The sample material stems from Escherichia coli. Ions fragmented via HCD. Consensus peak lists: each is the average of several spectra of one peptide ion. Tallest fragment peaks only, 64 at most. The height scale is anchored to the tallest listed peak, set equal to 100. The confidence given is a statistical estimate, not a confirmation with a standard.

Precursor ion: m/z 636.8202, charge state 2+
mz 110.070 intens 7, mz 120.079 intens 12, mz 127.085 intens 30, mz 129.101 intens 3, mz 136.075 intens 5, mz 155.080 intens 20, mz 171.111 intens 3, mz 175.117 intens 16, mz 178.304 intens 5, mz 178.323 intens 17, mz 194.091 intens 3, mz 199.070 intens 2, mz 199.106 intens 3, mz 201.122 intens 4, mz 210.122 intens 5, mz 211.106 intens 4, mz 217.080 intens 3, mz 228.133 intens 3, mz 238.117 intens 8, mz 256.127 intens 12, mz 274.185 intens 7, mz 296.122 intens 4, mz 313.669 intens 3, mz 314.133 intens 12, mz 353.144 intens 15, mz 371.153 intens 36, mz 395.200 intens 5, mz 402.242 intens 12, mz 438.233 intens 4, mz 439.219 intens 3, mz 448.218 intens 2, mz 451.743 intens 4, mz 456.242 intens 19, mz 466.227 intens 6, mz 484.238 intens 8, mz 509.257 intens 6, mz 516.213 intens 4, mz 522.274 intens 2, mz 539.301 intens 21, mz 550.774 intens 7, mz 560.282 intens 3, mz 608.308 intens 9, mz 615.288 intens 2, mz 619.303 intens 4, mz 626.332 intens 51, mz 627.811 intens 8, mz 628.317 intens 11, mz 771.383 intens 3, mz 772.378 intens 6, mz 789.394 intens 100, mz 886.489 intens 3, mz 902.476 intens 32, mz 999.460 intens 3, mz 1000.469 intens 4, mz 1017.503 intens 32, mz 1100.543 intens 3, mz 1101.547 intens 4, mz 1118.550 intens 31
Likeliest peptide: GPTDIYSHQVR
ID confidence: 99%
Alternative assignments: none found
PTMs: none
Formula: C55H85N17O18
Monoisotopic mass: 1271.6258 Da
Share of listed intensity explained: 87%
Protein match: Stringent starvation protein A (sspA, P0ACA3)
Protein positions: 16-26
Species: Escherichia coli
Ion assignments: 110.070 (imm. H) | 127.085 (a2) | 136.075 (imm. Y) | 155.080 (b2) | 171.111 (int PT-CO) | 175.117 (y1) | 199.070 (int TD-H2O) | 199.106 (int PT) | 217.080 (int TD) | 228.133 (a3) | 238.117 (b3-H2O) | 256.127 (b3) | 274.185 (y2) | 296.122 (int PTD-H2O) | 313.669 (y5^2) | 314.133 (int PTD) | 353.144 (b4-H2O) | 371.153 (b4) | 395.200 (y6^2) | 402.242 (y3) | 451.743 (y7^2) | 456.242 (a5) | 466.227 (b5-H2O) | 484.238 (b5) | 509.257 (y8^2) | 516.213 (int YSHQ) | 522.274 (y4-NH3) | 539.301 (y4) | 550.774 (y9-H2O^2) | 608.308 (y10^2) | 626.332 (y5) | 627.811 (prec-H2O^2) | 628.317 (prec-H2O^2 iso1) | 771.383 (y6-H2O) | 789.394 (y6) | 902.476 (y7) | 1000.469 (y8-NH3) | 1017.503 (y8) | 1100.543 (y9-H2O) | 1118.550 (y9)